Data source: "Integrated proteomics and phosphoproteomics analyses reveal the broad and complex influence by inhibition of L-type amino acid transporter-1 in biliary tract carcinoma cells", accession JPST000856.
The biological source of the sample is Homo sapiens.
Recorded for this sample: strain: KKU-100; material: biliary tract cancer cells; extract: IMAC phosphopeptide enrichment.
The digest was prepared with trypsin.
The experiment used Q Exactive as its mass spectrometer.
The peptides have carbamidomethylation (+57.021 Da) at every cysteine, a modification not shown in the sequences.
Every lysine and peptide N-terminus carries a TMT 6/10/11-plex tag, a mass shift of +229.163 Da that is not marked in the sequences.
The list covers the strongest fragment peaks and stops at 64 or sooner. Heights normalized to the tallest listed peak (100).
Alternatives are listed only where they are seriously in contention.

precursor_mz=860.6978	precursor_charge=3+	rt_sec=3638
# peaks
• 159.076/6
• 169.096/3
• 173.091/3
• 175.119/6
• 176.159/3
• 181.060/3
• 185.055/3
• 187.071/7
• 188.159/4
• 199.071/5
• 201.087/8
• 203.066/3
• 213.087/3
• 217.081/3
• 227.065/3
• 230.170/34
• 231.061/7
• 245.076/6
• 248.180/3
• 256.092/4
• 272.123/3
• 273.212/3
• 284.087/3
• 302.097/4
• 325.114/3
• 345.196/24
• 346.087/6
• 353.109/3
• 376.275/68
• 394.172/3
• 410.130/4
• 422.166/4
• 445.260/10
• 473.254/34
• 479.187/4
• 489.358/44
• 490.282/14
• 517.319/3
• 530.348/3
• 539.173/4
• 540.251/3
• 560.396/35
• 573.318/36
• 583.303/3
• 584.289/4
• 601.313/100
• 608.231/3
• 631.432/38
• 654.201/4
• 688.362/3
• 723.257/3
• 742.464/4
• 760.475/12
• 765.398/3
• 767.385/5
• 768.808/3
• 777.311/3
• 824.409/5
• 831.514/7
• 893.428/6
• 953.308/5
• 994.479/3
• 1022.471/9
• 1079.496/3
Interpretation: DQQPS[+79.9663]GS[+79.9663]EGEDDDAEAALK [high]
Modified residues: phosphorylation on S5 and phosphorylation on S7
Molecular formula: C93[13C]8H162N24[15N]2O48P2
Error: -0.1 ppm
Matched intensity: 79%
Backbone bonds with an ion: 9 of 18
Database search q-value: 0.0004
From protein: THUMP domain-containing protein 1 (THUMPD1, Q9NXG2)
Protein's organism: Homo sapiens
Order taken from the database: P4-D13
Matched peaks: int EG-CO at 159.08; int AE-CO at 173.09; int EG at 187.07; int AE at 201.09; int DD-CO at 203.07; int ED-CO at 217.08; int ED-H2O at 227.07; tag ion at 230.17; int DD at 231.06; int ED at 245.08; int AEA at 272.12; int GED-H2O at 284.09; int GED at 302.10; b1+ at 345.20; int DDD at 346.09; y1+ at 376.28; a2+ at 445.26; b2+ at 473.25; y2+ at 489.36; y3+ at 560.40; a3+ at 573.32; b3-H2O+ at 583.30; b3-NH3+ at 584.29; b3+ at 601.31; y4+ at 631.43; y5-H2O+ at 742.46; y5+ at 760.48; b5-H3PO4+ at 767.39; b6-H3PO4+ at 824.41; y6+ at 831.51